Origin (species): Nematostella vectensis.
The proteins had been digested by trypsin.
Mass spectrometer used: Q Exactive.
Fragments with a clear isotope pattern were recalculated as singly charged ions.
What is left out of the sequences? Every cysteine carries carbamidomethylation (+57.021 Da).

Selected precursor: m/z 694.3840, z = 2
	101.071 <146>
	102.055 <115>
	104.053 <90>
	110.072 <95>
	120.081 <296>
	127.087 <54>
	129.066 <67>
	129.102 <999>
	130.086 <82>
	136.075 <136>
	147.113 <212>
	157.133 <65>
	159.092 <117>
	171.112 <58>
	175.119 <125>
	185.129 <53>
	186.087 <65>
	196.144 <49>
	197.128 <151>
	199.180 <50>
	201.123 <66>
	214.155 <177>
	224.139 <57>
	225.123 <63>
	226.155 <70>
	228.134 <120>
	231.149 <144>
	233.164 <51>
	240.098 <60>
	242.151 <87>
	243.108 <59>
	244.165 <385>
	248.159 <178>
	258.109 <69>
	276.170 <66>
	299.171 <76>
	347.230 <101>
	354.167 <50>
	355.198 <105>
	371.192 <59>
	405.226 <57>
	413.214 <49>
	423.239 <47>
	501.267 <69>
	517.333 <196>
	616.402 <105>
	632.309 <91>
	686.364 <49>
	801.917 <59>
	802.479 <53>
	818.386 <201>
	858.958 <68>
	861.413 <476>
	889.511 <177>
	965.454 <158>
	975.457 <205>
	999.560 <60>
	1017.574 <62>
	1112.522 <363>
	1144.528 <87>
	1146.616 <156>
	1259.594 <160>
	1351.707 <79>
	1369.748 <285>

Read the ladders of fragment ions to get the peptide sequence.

The uncharged mass of the precursor at m/z 694.3840 (2+) is 1386.753 Da.

y fragments, read from the C-terminus, starting with one water and one proton (19.018):
y1 147.113: +128.095 = K
y2 248.159: +101.046 = T
y3 347.230: +99.071 = V
y5 517.333: +170.103 = a mass that would fit A + V, or G + L/I
y6 616.402: +99.069 = V
y7 802.479: +186.077 = W
y8 889.511: +87.032 = S
y9 1017.574: +128.063 = Q
y10 1146.616: +129.042 = E
Beyond the last y ion, up to the whole peptide (MH+): 241.14 = a mass that would fit L/I + Q

From a start of one proton (1.007), the b ions read from the N-terminal end:
b2 242.151: +241.144 = a mass that would fit L/I + Q
b3 371.192: +129.041 = E

So far the sequence reads (241.144 Da)EQSWV(170.103 Da)VTK, with masses in place of the unread parts.

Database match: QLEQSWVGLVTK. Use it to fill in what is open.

QL accounts for the 241.144 gap (calc. 241.143).
GL accounts for the 170.103 gap (calc. 170.106).
The peptide's calculated mass is 1386.751 Da.

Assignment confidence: very high
Fragment matches: 147.11 y1; 248.16 y2; 347.23 y3; 517.33 y5; 616.40 y6; 802.48 y7; 889.51 y8; 1017.57 y9; 1146.62 y10; 242.15 b2; 371.19 b3; 129.10 y1-H2O; 130.09 y1-NH3; 999.56 y9-H2O; 224.14 b2-H2O; 225.12 b2-NH3; 354.17 b3-NH3; 101.07 a1; 214.16 a2; 102.06 immonium E; 159.09 immonium W